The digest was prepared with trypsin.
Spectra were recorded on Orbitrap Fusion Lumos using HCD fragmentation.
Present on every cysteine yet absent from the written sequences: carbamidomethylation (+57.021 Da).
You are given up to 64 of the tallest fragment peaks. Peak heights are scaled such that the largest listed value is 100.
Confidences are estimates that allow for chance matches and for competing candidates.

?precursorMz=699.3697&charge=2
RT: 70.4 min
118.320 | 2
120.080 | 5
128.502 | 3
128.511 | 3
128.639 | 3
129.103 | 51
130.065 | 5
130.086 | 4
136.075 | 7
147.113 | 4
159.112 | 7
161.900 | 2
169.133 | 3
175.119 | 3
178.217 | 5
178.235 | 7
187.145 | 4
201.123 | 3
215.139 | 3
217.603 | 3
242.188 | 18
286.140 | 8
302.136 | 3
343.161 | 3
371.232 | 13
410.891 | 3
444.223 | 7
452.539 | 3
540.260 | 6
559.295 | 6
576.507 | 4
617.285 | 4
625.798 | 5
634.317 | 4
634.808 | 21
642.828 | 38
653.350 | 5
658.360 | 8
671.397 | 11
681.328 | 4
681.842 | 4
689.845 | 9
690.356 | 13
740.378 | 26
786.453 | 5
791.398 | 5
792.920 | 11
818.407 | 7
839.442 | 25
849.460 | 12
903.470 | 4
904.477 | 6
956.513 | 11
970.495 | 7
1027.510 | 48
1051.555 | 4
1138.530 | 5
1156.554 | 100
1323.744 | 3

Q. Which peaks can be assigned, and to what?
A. {"175.119": "y1 +R", "540.260": "y4 +MSF", "653.350": "y5 +I", "740.378": "y6 +S", "839.442": "y7 +V", "970.495": "y8 +M", "1027.510": "y9 +G", "1156.554": "y10 +E", "642.828": "y11++ +K", "242.188": "b2 +LK", "371.232": "b3 +E", "559.295": "b5 +GM", "658.360": "b6 +V", "1138.530": "y10-H2O", "634.317": "y11-NH3++", "690.356": "p-H2O++", "201.123": "internal-SI", "120.080": "immonium F"}

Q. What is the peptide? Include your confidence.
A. LKEGMVSIMSFR
Confidence: 99%

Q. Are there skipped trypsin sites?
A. 1, on the C-terminal side of K2.

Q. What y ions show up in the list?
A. y1, y4, y5, y6, y7, y8, y9, y10 and y11.

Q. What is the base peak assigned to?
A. The peak at m/z 1156.554 comes from y10, that is, the last 10 residues (EGMVSIMSFR), charge 1+.